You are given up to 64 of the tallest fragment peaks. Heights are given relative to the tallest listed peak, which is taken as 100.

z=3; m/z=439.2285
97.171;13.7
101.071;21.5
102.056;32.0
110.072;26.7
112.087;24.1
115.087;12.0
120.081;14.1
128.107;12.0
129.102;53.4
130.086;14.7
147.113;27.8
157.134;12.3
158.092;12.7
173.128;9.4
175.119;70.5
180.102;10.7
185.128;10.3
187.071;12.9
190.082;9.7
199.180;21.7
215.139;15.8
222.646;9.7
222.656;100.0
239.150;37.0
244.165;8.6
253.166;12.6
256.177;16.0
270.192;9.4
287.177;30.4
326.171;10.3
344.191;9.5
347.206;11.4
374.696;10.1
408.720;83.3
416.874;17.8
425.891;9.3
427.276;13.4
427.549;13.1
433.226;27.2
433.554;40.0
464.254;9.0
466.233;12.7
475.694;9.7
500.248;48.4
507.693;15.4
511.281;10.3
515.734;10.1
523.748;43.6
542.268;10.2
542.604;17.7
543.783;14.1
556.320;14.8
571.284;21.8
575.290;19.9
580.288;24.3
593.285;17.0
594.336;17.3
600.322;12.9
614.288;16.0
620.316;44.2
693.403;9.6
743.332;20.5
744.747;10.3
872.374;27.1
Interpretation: LRDDNEELRR (confidence 99%)
Elemental formula: C52H90N20O20 | Precursor error: -0.3 ppm | Explained intensity: 50% | Bonds covered: 7 of 9 | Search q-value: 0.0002 | Protein: Teneurin-m (Ten-m, O61307) | Location: 2574-2583 | Precursor neutral mass: 1314.664 Da | Order not fixed by the main ion series: L1-R2, L8-R9
What each peak is:
102.056	immonium E
112.087	immonium R-NH3
158.092	y1-NH3+
175.119	y1+
222.656	y3++
253.166	b2-NH3+
270.192	b2+
287.177	y4++
408.720	y6++
427.276	y3-NH3+
433.226	precursor-H2O+++
433.554	precursor-NH3+++
466.233	y7++
500.248	b4+
523.748	y8++
556.320	y4-NH3+
571.284	b9++
593.285	y9-NH3++
614.288	b5+
743.332	b6+
872.374	b7+

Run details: The sample was obtained from Drosophila melanogaster. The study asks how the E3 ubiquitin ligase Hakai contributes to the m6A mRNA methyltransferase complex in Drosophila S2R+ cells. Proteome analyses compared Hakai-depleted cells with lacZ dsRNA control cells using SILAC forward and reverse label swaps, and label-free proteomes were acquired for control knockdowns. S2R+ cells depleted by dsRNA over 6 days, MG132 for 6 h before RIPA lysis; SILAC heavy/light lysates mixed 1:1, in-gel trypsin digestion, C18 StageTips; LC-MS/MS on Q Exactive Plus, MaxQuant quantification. Experimental condition: strain: S2R+; material: cells; genotype: control knockdown (lacZ dsRNA). The digesting enzyme was trypsin. Tandem mass spectra were obtained on Q Exactive Plus by means of HCD fragmentation.